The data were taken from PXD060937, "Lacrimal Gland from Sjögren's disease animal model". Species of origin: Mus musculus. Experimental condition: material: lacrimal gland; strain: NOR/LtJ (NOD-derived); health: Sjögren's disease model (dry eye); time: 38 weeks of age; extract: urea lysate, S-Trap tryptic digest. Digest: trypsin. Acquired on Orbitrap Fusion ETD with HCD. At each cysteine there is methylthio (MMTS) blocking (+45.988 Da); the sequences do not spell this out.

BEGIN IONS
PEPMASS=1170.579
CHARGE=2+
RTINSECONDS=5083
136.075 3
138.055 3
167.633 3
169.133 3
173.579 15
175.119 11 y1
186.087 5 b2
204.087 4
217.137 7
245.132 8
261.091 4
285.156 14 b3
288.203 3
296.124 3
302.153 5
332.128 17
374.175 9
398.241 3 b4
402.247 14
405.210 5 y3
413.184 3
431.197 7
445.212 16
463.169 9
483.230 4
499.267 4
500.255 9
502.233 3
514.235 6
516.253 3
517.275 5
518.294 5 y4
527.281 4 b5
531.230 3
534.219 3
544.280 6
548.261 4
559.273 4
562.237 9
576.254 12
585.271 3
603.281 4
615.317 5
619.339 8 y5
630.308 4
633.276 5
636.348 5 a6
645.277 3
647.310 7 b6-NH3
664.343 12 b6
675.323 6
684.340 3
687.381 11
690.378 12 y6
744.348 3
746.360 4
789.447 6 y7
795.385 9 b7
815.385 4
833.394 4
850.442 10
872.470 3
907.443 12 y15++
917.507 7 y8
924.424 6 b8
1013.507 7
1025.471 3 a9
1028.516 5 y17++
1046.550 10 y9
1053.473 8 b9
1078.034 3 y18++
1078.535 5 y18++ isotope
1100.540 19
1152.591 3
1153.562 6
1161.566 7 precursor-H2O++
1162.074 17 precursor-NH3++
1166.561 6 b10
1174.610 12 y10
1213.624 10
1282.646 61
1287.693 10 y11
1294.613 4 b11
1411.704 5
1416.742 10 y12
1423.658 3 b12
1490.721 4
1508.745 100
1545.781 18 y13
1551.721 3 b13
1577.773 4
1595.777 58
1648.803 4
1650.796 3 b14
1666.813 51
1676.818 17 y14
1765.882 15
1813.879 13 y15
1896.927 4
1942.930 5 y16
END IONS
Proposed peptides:
1) NAVLEHMEELQEQVATLTER (confidence 0.99)
Chemical formula: C98H162N28O36S | Calculated mass: 2339.1427 Da | Intensity explained: 32% | Backbone bonds with an ion: 17 of 19 | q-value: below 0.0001 | Species: Mus musculus | Precursor neutral mass: 2339.143 Da | Residues the ladder does not order: N1-A2, T18-E19